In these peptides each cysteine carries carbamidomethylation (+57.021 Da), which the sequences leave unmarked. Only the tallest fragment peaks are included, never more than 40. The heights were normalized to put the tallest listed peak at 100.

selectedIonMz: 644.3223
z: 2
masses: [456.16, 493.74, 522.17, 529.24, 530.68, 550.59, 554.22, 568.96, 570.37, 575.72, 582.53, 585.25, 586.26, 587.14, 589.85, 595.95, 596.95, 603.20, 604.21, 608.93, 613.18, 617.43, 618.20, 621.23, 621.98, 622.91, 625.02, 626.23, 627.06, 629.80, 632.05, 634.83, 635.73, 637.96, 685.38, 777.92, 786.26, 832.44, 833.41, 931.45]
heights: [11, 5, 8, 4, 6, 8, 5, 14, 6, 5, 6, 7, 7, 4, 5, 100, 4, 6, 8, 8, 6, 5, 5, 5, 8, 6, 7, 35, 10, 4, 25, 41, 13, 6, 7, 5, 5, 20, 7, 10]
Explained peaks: 456.16 -> b5 | 522.17 -> y4 | 585.25 -> b6-18 | 603.20 -> b6 | 634.83 -> precursor-18^2 | 685.38 -> y5 | 832.44 -> y6 | 833.41 -> y6 M+1 | 931.45 -> y7
Proposed peptide: DLGAVFYEFAR
Certainty: firm, 99%
Other candidates: none found
Mods: none | Calculated monoisotopic mass: 1286.6295 Da | Precursor mass error: +0.4 ppm | Intensity explained: 26% | Backbone bonds with an ion: 4 of 10 | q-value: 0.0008 | Protein match: Sorting nexin 1 (KP509_06G061300, A0A8T2UPP6) | Protein positions: 364-374 | Protein's organism: Ceratopteris richardii | Precursor neutral mass: 1286.630 Da | Order not fixed by the main ion series: D1-A4, E8-R11

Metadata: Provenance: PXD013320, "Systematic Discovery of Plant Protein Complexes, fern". The biological material was derived from Ceratopteris richardii. The sample: run type: fraction series; material: frond extract; extract: native extract, size exclusion chromatography. The protein sample was treated with trypsin for digestion. Instrument of acquisition: Orbitrap Fusion. Low-resolution MS/MS; allow 0.5 m/z on fragment masses.